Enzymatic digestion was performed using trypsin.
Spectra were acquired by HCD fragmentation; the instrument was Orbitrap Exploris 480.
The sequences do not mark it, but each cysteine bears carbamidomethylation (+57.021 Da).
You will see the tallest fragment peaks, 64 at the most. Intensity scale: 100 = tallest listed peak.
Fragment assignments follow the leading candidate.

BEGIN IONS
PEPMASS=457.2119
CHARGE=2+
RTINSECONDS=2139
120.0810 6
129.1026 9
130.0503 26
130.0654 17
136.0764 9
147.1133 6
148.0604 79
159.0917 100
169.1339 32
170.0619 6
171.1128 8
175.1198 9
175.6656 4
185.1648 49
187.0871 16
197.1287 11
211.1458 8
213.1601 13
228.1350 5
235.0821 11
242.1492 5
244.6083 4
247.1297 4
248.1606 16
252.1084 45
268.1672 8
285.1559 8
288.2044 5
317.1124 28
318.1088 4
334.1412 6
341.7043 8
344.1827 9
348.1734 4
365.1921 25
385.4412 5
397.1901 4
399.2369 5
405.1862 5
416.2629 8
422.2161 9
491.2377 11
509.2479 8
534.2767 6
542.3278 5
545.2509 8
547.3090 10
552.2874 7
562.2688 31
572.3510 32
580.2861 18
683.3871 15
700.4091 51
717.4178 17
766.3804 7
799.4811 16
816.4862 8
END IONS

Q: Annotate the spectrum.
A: 148.0604 [y1] | 334.1412 [y2] | 252.1084 [b2] | 365.1921 [b3] | 422.2161 [b4] | 509.2479 [b5] | 580.2861 [b6] | 130.0503 [y1-H2O] | 235.0821 [b2-NH3] | 405.1862 [b4-NH3] | 491.2377 [b5-H2O] | 562.2688 [b6-H2O] | 552.2874 [a6] | 171.1128 [internal LG] | 159.0917 [imm. W]

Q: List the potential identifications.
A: NHLGSAWE
Confidence: confident
Runners-up: n/a

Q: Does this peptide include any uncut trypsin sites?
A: There are none.